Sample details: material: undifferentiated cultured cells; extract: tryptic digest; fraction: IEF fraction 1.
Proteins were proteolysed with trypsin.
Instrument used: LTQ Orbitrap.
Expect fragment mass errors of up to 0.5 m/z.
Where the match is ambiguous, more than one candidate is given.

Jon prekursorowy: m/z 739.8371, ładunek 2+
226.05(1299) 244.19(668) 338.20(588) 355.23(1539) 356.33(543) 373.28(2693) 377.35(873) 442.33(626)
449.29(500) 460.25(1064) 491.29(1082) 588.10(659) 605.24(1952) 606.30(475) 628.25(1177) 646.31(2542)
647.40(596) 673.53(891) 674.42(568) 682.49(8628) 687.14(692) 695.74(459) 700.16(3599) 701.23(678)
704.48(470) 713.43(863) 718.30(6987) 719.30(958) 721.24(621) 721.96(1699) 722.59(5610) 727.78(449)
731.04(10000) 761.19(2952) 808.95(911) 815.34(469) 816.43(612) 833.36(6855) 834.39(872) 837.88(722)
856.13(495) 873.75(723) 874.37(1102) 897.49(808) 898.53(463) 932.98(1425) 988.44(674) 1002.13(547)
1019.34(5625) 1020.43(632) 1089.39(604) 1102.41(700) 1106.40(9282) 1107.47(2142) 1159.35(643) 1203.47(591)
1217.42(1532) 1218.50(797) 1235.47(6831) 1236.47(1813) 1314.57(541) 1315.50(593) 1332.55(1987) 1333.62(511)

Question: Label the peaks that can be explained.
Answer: y3 +TEK at 377.35 | y4 +N at 491.29 | y5 +N at 605.24 | y6 +L at 718.30 | y7 +D at 833.36 | y8 +W at 1019.34 | y9 +S at 1106.40 | y10 +E at 1235.47 | y11^2+ +K at 682.49 | b2 +DK at 244.19 | b3 +E at 373.28 | b4 +S at 460.25 | b5 +W at 646.31 | b6 +D at 761.19 | b7 +L at 874.37 | b8 +N at 988.44 | b9 +N at 1102.41 | b10 +T at 1203.47 | b11 +E at 1332.55 | y5-NH3 at 588.10 | y7-H2O at 815.34 | y7-NH3 at 816.43 | y9-NH3 at 1089.39 | y10-H2O at 1217.42 | y11-H2O^2+ at 673.53 | b2-H2O at 226.05 | b3-H2O at 355.23 | b4-H2O at 442.33 | b5-H2O at 628.25 | b11-H2O at 1314.57 | b11-NH3 at 1315.50 | parent-H2O^2+ at 731.04 | b3-H2O isotope at 356.33 | y5 isotope at 606.30 | b5 isotope at 647.40 | y6 isotope at 719.30 | y7 isotope at 834.39 | y8 isotope at 1020.43 | y9 isotope at 1107.47 | y10 isotope at 1236.47 | b11 isotope at 1333.62

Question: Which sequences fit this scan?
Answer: DKESWDLNNTEK, 0.99

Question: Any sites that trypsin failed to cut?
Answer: 1, after K2.

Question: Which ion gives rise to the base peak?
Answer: The signal at m/z 731.04 corresponds to parent-H2O^2+, namely the whole peptide after loss of water.

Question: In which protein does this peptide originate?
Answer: peptidylprolyl isomerase (OsJ_28006, B9G1W2), residues 391 to 402; the same sequence is also encoded elsewhere (other genes: 1).